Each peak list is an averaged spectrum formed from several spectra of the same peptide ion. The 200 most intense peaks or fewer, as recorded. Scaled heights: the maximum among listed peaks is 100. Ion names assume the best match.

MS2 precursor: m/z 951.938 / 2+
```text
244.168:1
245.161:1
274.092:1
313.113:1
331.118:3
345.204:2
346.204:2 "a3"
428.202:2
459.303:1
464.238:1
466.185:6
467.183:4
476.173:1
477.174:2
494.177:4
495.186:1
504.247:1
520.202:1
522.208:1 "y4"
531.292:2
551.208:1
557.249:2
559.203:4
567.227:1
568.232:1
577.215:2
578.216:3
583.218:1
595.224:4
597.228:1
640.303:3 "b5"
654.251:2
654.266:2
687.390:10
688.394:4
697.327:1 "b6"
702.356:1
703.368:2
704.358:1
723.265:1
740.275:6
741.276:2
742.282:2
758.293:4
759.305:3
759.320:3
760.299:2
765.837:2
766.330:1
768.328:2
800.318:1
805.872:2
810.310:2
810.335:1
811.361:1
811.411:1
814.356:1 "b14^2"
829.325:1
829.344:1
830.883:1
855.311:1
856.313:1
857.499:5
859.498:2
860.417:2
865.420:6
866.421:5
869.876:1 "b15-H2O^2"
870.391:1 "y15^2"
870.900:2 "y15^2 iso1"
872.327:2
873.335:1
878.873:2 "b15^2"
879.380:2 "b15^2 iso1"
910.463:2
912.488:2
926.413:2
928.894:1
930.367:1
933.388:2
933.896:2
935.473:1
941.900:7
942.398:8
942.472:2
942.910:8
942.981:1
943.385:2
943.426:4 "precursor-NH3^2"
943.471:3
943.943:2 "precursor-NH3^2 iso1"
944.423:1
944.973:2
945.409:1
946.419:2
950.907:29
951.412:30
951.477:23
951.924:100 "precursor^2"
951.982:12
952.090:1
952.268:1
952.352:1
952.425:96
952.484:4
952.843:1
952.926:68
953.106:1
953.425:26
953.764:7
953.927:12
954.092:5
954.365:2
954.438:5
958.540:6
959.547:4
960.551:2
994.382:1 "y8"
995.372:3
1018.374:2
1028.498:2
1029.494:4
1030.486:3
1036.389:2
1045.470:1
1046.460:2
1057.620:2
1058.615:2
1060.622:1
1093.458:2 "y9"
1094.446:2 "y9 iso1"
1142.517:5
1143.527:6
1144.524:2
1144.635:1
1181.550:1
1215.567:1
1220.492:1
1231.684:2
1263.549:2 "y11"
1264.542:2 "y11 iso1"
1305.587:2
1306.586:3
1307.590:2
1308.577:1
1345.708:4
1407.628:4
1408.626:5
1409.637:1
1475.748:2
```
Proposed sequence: YPIEHGIVGNWDDMEK
Reliability: high
Modified residues: none
Matched intensity: 18%
Backbone bonds with an ion: 8 of 15
Stretches of unproven order: P2-H5, G9-D12, D13-M14

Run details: The sample derives from Zea mays. The technique used to fragment the peptides was CID.